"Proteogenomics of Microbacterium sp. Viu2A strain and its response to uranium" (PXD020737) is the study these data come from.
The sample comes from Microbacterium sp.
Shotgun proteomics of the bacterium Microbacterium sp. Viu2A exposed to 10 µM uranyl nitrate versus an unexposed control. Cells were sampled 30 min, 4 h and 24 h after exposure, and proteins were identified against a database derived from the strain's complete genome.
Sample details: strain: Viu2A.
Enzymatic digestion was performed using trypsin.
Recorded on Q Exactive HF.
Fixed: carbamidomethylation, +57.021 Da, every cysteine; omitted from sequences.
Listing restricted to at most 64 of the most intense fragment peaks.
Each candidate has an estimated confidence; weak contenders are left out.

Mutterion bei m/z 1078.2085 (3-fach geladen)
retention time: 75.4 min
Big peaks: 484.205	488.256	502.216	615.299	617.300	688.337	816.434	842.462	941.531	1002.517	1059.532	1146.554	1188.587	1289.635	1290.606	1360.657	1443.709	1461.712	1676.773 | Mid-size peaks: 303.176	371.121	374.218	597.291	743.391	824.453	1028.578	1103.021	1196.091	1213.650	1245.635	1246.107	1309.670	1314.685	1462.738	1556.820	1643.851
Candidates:
1. IDDGTLKVVSGQTEISQTATEGWKAENAQR - 99%
Explained intensity: 94% | Protein match: Sugar ABC transporter substrate-binding protein (xylF, A0A4Y4BA09) | Location: 205-234 | Precursor neutral mass: 3231.604 Da | Residues the ladder does not order: I1-T5, G11-Q12, Q29-R30
Peak annotations: y2 303.18 | y3 374.22 | b5-H2O 484.21 | y4 488.26 | b5 502.22 | b6-H2O 597.29 | b6 615.30 | y5 617.30 | y6 688.34 | b7 743.39 | y7 816.43 | b8-H2O 824.45 | b8 842.46 | b9 941.53 | y8 1002.52 | b10 1028.58 | y9 1059.53 | y20^2+ 1103.02 | y21^2+ 1146.55 | y10 1188.59 | y22^2+ 1196.09 | b12 1213.65 | y23^2+ 1245.64 | y11 1289.64 | y24^2+ 1309.67 | b13 1314.69 | y12 1360.66 | b14 1443.71 | y13 1461.71 | b15 1556.82 | b16 1643.85 | y15 1676.77